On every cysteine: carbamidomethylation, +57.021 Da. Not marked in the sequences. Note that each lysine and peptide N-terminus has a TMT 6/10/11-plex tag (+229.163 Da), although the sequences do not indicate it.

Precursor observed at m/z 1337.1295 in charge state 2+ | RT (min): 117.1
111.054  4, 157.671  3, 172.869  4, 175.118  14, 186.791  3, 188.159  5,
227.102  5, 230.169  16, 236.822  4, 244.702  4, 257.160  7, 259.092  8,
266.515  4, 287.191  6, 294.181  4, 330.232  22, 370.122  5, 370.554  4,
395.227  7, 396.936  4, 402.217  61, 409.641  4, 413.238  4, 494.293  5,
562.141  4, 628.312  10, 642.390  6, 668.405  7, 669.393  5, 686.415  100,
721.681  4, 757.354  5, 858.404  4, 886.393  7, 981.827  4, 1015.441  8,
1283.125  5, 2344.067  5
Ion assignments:
175.118 → y1 +R
686.415 → y6
287.191 → b1 +G
402.217 → b2 +D
628.312 → b4 +PE
757.354 → b5 +E
886.393 → b6 +E
1015.441 → b7 +E
257.160 → y2-NH3
668.405 → y6-H2O
669.393 → y6-NH3
858.404 → a6
227.102 → internal PE
259.092 → internal EE
413.238 → internal PLTT
230.169 → whole tag
Proposed sequence: GDPEEEEEEEEELVDPLTTVR, high, 90%
Modified residues: only the fixed ones
Elemental formula: C109[13C]4H178N25[15N]O48
Precursor error: +2.0 ppm
Intensity explained: 70%
Cleavages seen: 8 of 20
Neutral mass: 2672.244 Da
Termini: one end was not made by the enzyme
Residues the ladder does not order: P3-E4, E8-D15, P16-V20

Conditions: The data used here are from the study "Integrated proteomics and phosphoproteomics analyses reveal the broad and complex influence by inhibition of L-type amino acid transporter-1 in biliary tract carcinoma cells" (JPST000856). The sample originates from Homo sapiens. Sample details: strain: KKU-213; material: biliary tract cancer cells; extract: whole proteome. Protease used: trypsin. Instrument for these spectra: Q Exactive.